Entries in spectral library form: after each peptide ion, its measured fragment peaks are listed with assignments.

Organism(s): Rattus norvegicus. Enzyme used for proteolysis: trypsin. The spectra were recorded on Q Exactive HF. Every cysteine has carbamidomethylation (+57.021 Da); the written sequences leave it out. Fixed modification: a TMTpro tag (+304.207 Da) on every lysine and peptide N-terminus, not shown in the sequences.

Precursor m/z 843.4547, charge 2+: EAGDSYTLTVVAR
110.071 (4) 136.076 (3)[Y immonium] 138.055 (1) 158.092 (1)[y1-NH3+]
175.119 (10)[y1+] 229.129 (1)[y2-NH3+] 230.170 (5) 232.177 (2)
233.180 (3) 246.156 (1)[y2+] 272.172 (1) 305.214 (4)[intact tag]
323.225 (5) 345.224 (1)[y3+] 348.256 (1) 385.256 (3)
388.288 (2) 406.262 (2)[a1+] 434.257 (6)[b1+] 444.293 (1)[y4+]
451.320 (4) 505.294 (2)[b2+] 505.741 (2) 545.341 (1)[y5+]
562.283 (1) 621.813 (1) 658.424 (1)[y6+] 677.342 (6)[b4+]
709.350 (2) 759.472 (1)[y7+] 764.374 (3)[b5+] 808.419 (2)
837.403 (1) 922.536 (2)[y8+] 927.438 (4)[b6+] 965.544 (1)
991.556 (1)[y9-H2O+] 1009.568 (26)[y9+] 1010.474 (2)[b7-H2O+] 1028.485 (7)[b7+]
1124.596 (2)[y10+] 1141.571 (2)[b8+] 1181.618 (4)[y11+] 1224.606 (5)[b9-H2O+]
1241.615 (2) 1252.654 (13)[y12+] 1323.677 (2)[b10-H2O+] 1381.696 (3)
1411.644 (1) 1453.730 (3) 1456.744 (4) 1480.741 (3)
1484.752 (5) 1507.745 (8) 1510.756 (10) 1524.764 (64)
1528.777 (70) 1555.770 (10) 1641.876 (3) 1667.889 (4)
1685.900 (100)[precursor+]
Chance of being right: 0.99

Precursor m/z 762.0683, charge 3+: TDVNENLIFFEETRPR
110.071 (12) 112.087 (4)[R-NH3 immonium] 120.081 (14)[F immonium] 136.076 (8)
175.119 (9)[y1+] 226.082 (4)[internal NE-H2O] 230.170 (12) 232.177 (5)
233.180 (6) 244.093 (9)[internal NE] 255.145 (3)[y2-NH3+] 272.172 (15)[y2+]
305.215 (13)[intact tag] 323.225 (10) 348.257 (4) 358.135 (3)[internal NEN]
367.704 (3) 376.288 (5) 388.288 (4) 404.283 (9)
406.262 (4)[b1+] 423.712 (3) 440.282 (4) 451.320 (11)
503.350 (4) 512.294 (4)[y4-NH3+] 521.289 (25)[b2+] 529.320 (19)[y4+]
580.361 (3) 618.378 (9) 620.358 (27)[b3+] 641.335 (4)[y5-NH3+]
647.411 (3) 658.363 (10)[y5+] 667.396 (5) 731.461 (6)
734.400 (31)[b4+] 738.434 (4) 750.469 (8) 768.454 (3)
770.378 (9)[y6-NH3+] 776.451 (4) 778.372 (3) 787.405 (7)[y6+]
810.377 (3) 821.468 (4) 862.500 (4) 863.443 (36)[b5+]
892.449 (3) 909.501 (3) 917.448 (16)[y7-NH3+] 925.440 (9)
931.458 (3)[y15-NH3++] 933.540 (4) 934.474 (23)[y7+] 949.487 (4)[a6+]
960.458 (6)[b6-NH3+] 977.485 (50)[b6+] 1021.506 (9) 1039.523 (16)
1064.525 (66)[y8-NH3+] 1081.542 (47)[y8+] 1090.570 (27)[b7+] 1134.591 (5)
1152.606 (9) 1161.599 (3) 1177.600 (17)[y9-NH3+] 1182.706 (3)
1194.627 (24)[y9+] 1203.657 (4)[b8+] 1265.652 (3) 1281.743 (7)
1290.689 (5)[y10-NH3+] 1307.710 (4)[y10+] 1359.775 (3) 1372.815 (8)
1400.810 (4) 1404.728 (7)[y11-NH3+] 1421.754 (14)[y11+] 1603.899 (5)
1647.813 (6)[y13-NH3+] 1664.836 (7)[y13+] 1746.879 (6)[y14-NH3+] 1763.908 (35)[y14+]
1878.931 (6)[y15+] 1899.996 (9) 1905.018 (7) 1916.071 (4)
2052.014 (4) 2055.017 (5) 2061.142 (67) 2082.035 (8)
2089.993 (3) 2106.025 (25) 2110.037 (32) 2124.047 (100)
2153.044 (13) 2220.271 (36) 2266.165 (9) 2284.182 (94)[precursor+]
Chance of being right: 0.99

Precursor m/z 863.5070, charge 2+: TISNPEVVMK
110.071 (3) 138.055 (1) 179.169 (1) 227.102 (3)[internal PE]
230.170 (9) 232.177 (3) 233.180 (6) 305.214 (9)[intact tag]
323.225 (3) 326.171 (3)[internal PEV] 362.236 (2) 378.267 (3)[a1+]
388.252 (2) 388.287 (3) 404.281 (1) 406.262 (21)[b1+]
419.257 (2) 421.222 (1) 425.238 (3)[internal PEVV] 440.213 (1)[internal NPEV]
451.319 (23)[y1+] 475.319 (1) 491.352 (4)[a2+] 501.335 (3)[b2-H2O+]
519.346 (15)[b2+] 523.298 (1) 527.246 (1) 578.383 (2)[a3+]
581.357 (1) 582.360 (25)[y2+] 588.368 (2)[b3-H2O+] 606.378 (14)[b3+]
674.416 (1) 675.398 (2) 681.428 (24)[y3+] 692.426 (7)[a4+]
702.412 (6)[b4-H2O+] 703.391 (1)[b4-NH3+] 707.407 (1) 719.419 (2)
720.421 (44)[b4+] 746.420 (2) 763.426 (2) 764.429 (12)
777.429 (1) 780.497 (12)[y4+] 817.474 (3)[b5+] 835.503 (6)
845.454 (2) 845.988 (1) 846.454 (4) 848.465 (1)
849.467 (2) 850.470 (3) 854.501 (5)[precursor-H2O++] 857.453 (1)
885.446 (1) 889.462 (1) 909.539 (3)[y5+] 918.521 (4)[a6+]
929.490 (2)[b6-NH3+] 946.516 (24)[b6+] 964.518 (1) 984.515 (1)
988.594 (1) 1006.592 (43)[y6+] 1017.589 (5)[a7+] 1028.560 (1)[b7-NH3+]
1045.585 (25)[b7+] 1050.540 (2) 1103.609 (1)[y7-NH3+] 1116.659 (1)[a8+]
1118.563 (1) 1120.636 (7)[y7+] 1127.626 (2)[b8-NH3+] 1144.652 (20)[b8+]
1207.667 (11)[y8+] 1275.694 (8)[b9+] 1320.751 (4)[y9+] 1332.697 (1)
1339.719 (1) 1421.801 (3) 1493.833 (3) 1496.844 (3)
1547.850 (4) 1550.862 (7) 1564.869 (30) 1568.881 (49)
1595.870 (1) 1680.981 (1) 1708.979 (8) 1726.003 (100)[precursor+]
Chance of being right: 0.99

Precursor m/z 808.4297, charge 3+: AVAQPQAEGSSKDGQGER
138.055 (3) 175.119 (4)[y1+] 226.118 (2) 230.170 (4)
232.177 (1) 233.180 (2) 297.156 (2)[internal AQP] 305.215 (4)[intact tag]
323.225 (4) 345.207 (2) 348.256 (2)[a1+] 376.251 (7)[b1+]
447.325 (1)[a2+] 451.320 (1) 475.320 (8)[b2+] 546.263 (43)[y5+]
546.357 (10)[b3+] 563.383 (2) 615.283 (2) 628.335 (2)
643.279 (2)[y6-H2O+] 646.421 (2)[a4+] 661.290 (7)[y6+] 674.415 (21)[b4+]
737.517 (4) 776.891 (1) 780.557 (1) 899.520 (1)[b6+]
970.564 (1)[b7+] 1098.061 (1) 1099.603 (2)[b8+] 1134.976 (1)
1204.614 (4) 1251.734 (1) 1252.654 (3) 1311.766 (5)
1324.677 (9)[y10+] 1453.717 (3)[y11+] 1456.852 (1) 1458.835 (1)
1479.888 (10) 1481.860 (1) 1524.756 (4)[y12+] 1589.731 (5)
1592.745 (4) 1652.811 (1)[y13+] 1717.887 (4) 1721.909 (2)
1731.849 (1)[y14-H2O+] 1732.844 (1)[y14-NH3+] 1749.867 (25)[y14+] 1762.992 (2)[b12+]
1860.896 (2)[y15-NH3+] 1878.031 (10)[b13+] 1948.965 (4)[y16+] 2048.030 (3)[y17+]
2101.997 (2) 2109.019 (1) 2111.039 (1) 2119.072 (1)
2191.101 (4) 2246.121 (10) 2250.137 (5) 2262.138 (28)
2263.944 (2) 2265.147 (44) 2292.133 (2) 2405.258 (5)
2423.274 (100)[precursor+]
Chance of being right: 0.99

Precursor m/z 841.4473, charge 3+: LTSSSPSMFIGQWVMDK
110.071 (2) 120.081 (37)[F immonium] 136.076 (3) 157.097 (2)[internal SP-CO]
159.092 (27)[W immonium] 167.081 (8)[internal SP-H2O] 169.060 (3) 185.092 (6)[internal SP]
186.087 (7)[internal GQ] 188.139 (2) 203.121 (1) 230.170 (5)
232.177 (2) 233.165 (6)[internal FI-CO] 233.180 (3) 241.133 (2)
254.112 (2) 258.160 (9) 261.160 (4)[internal FI] 286.152 (6)
298.121 (6)[internal PSM-H2O] 299.171 (6)[internal IGQ] 305.214 (7)[intact tag] 315.145 (2)[internal QW]
316.132 (4)[internal PSM] 327.145 (3) 348.256 (3) 355.140 (2)
372.166 (8)[internal GQW] 372.714 (3) 388.288 (6) 390.303 (2)[a1+]
390.724 (2) 418.298 (11)[b1+] 435.206 (3) 439.251 (2)
446.239 (2)[internal FIGQ] 450.317 (2) 451.320 (45)[y1+] 455.750 (3)
463.201 (5)[internal PSMF] 471.235 (2)[internal GQWV] 481.211 (2) 519.346 (9)[b2+]
521.271 (1) 565.344 (2) 566.346 (42)[y2+] 576.283 (2)[internal PSMFI]
588.366 (2)[b3-H2O+] 606.377 (9)[b3+] 665.418 (2)[a4+] 669.358 (1)
675.399 (7)[b4-H2O+] 679.375 (2)[y3-H2O+] 693.410 (17)[b4+] 696.385 (5)
697.387 (100)[y3+] 697.870 (2) 744.421 (3) 750.435 (1)
752.446 (5)[a5+] 761.366 (2) 761.900 (2) 762.431 (31)[b5-H2O+]
779.439 (4) 780.442 (72)[b5+] 795.452 (3) 796.455 (64)[y4+]
859.484 (4)[b6-H2O+] 928.505 (6) 936.532 (7)[a7+] 946.516 (59)[b7-H2O+]
963.524 (2) 964.526 (63)[b7+] 982.534 (30)[y5+] 1001.558 (2)
1059.546 (4) 1067.572 (10)[a8+] 1077.556 (32)[b8-H2O+] 1092.582 (4)[y6-H2O+]
1095.567 (69)[b8+] 1110.592 (4)[y6+] 1150.589 (4)[y7-NH3+] 1166.634 (3)
1167.615 (21)[y7+] 1206.613 (2) 1214.641 (10)[a9+] 1224.624 (6)[b9-H2O+]
1242.635 (67)[b9+] 1280.700 (4)[y8+] 1327.723 (3)[a10+] 1355.720 (20)[b10+]
1412.741 (12)[b11+] 1429.772 (3) 1523.757 (2) 1540.800 (7)[b12+]
1708.861 (2)[b13-H2O+] 1723.987 (2) 1726.877 (20)[b13+] 2364.325 (2)
Chance of being right: 0.99

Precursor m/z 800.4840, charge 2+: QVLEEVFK
110.071 (13) 120.081 (11)[F immonium] 136.076 (5) 159.092 (2)
169.133 (1) 171.113 (1) 175.119 (4) 175.156 (1)
178.166 (1) 179.170 (2) 183.149 (1) 213.087 (1)
217.133 (2) 226.118 (1) 230.170 (11) 232.177 (4)
233.180 (8) 241.082 (1)[internal EE-H2O] 245.128 (1) 248.194 (1)
259.092 (2)[internal EE] 285.152 (1) 305.214 (13)[intact tag] 311.176 (1)
322.241 (1) 323.225 (9) 348.257 (4) 388.288 (5)
390.303 (1) 392.246 (1) 402.277 (1) 405.278 (5)[a1+]
418.298 (3) 433.273 (27)[b1+] 434.256 (1) 440.283 (2)
451.320 (24)[y1+] 471.244 (1)[internal VLEE] 504.346 (5)[a2+] 522.266 (2)
532.341 (25)[b2+] 548.373 (5) 550.388 (1) 564.403 (1)
594.288 (2) 598.388 (20)[y2+] 616.372 (3) 617.431 (2)[a3+]
645.426 (19)[b3+] 679.411 (1) 687.408 (5) 697.457 (12)[y3+]
712.348 (1) 742.373 (1) 746.471 (6)[a4+] 770.447 (1)
772.499 (1) 774.468 (19)[b4+] 782.451 (1) 791.481 (2)[precursor-H2O++]
791.973 (2)[precursor-NH3++] 795.407 (1) 802.443 (1) 826.499 (11)[y4+]
841.389 (1) 842.444 (1) 875.515 (4)[a5+] 890.492 (1)
903.510 (32)[b5+] 912.503 (1) 937.531 (3)[y5-H2O+] 955.542 (11)[y5+]
974.585 (3)[a6+] 1002.579 (26)[b6+] 1004.505 (1) 1009.566 (2)
1068.626 (13)[y6+] 1086.592 (3) 1119.589 (2) 1121.094 (1)
1121.664 (1) 1149.650 (11)[b7+] 1167.694 (11)[y7+] 1207.654 (2)
1213.678 (3) 1258.658 (3) 1295.754 (5) 1298.672 (3)
1313.725 (2) 1367.790 (4) 1370.799 (4) 1371.743 (1)
1421.807 (6) 1424.817 (6) 1428.764 (6) 1438.823 (53)
1442.835 (59) 1455.801 (2) 1588.776 (1) 1599.962 (100)[precursor+]
Chance of being right: 0.99